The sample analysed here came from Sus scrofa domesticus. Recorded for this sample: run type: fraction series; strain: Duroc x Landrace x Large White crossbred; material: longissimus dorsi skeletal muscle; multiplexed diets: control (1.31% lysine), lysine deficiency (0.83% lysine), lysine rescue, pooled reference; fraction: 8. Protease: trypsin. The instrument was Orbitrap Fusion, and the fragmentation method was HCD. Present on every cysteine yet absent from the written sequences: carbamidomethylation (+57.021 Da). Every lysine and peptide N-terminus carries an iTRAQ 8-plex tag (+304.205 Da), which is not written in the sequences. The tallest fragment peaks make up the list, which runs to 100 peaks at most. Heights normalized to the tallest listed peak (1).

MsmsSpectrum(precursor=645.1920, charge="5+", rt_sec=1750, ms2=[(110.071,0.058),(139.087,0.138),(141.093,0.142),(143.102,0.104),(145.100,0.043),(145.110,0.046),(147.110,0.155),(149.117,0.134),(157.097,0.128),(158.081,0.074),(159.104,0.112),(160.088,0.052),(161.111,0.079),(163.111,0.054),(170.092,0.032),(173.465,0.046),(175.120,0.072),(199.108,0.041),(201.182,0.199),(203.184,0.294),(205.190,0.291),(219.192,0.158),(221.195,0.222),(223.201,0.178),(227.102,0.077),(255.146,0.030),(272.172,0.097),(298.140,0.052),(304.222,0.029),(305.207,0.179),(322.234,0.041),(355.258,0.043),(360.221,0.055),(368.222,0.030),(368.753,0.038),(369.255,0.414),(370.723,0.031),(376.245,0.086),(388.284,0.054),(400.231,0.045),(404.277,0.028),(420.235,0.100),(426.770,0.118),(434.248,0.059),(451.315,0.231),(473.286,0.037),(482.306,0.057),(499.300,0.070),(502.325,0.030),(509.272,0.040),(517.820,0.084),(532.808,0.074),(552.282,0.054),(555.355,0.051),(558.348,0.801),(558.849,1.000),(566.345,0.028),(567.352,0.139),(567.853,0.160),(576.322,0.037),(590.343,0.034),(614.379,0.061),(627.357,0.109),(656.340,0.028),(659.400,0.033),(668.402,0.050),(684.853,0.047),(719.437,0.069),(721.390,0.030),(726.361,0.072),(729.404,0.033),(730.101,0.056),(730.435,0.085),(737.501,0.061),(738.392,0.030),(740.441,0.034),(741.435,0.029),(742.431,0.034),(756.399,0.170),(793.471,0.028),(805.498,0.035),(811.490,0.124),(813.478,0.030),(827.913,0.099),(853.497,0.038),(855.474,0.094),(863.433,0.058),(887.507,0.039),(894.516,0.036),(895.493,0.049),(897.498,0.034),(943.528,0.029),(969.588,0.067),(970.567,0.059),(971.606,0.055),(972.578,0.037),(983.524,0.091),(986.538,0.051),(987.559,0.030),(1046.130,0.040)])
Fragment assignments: y1 +K 451.315, y4(2+) +PEK 555.355, y6(2+) +PE 668.402, y10(2+) 1046.130, y11(3+) +P 730.101, b1 +K 737.501, b1(2+) 369.255, b3(2+) +PE 482.306, b4(2+) +A 517.820, b5(2+) +P 566.345, y6-H2O(2+) 659.400, cleaved tag 305.207, y11(3+) M+1 730.435
Candidate peptides:
  KPEAPPPKEPEPEKK, 90%
Chemical formula: C112[13C]35H245N34[15N]5O39
Monoisotopic mass: 3220.9413 Da
Mass error: -5.5 ppm
Backbone bonds with an ion: 7 of 14
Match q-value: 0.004
Neutral mass: 3220.924 Da
Stretches of unproven order: P2-E3, P6-E9, P10-E11, P12-K14